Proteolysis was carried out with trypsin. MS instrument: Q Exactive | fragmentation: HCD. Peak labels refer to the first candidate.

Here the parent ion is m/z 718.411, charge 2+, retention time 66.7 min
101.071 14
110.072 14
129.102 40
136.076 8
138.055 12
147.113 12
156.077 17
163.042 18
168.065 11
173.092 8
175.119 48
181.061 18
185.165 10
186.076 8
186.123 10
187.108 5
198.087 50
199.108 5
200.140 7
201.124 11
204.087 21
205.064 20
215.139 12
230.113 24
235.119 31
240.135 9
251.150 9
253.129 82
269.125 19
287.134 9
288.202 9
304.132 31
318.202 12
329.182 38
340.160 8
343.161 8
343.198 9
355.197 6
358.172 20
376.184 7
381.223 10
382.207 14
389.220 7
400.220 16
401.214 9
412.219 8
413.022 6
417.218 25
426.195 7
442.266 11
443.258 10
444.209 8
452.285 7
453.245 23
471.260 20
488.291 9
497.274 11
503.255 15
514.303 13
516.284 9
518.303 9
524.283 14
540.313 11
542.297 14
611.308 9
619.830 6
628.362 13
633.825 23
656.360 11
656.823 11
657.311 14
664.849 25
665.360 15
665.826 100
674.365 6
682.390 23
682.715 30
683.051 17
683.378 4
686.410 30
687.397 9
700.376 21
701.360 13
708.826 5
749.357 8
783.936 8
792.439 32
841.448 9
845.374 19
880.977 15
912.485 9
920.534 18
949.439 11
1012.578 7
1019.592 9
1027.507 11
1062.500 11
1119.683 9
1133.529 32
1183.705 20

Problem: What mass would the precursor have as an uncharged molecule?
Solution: The calculation (m/z − 1.00728) × 2 returns 1434.807 Da.

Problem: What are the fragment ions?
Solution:
156.077	y1
253.129	y2
381.223	y3
792.439	y7
920.534	y8
1019.592	y9
205.064	b2
304.132	b3
417.218	b4
516.284	b5
1183.705	b11
235.119	y2-H2O
240.135	b3-CH4SO
452.285	b5-CH4SO
1119.683	b11-CH4SO
389.220	a4
488.291	a5
686.410	prec-CH4SO++
110.072	imm(H)

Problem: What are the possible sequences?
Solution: GM(+15.99)VLVKPNSIKPH
Certainty: very high

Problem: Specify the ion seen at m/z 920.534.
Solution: Ion y8 is the peak at m/z 920.534: the last 8 residues (KPNSIKPH), charge 1+.

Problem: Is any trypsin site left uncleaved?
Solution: There are none.

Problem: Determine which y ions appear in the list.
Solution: y1, y2, y3, y7, y8 and y9.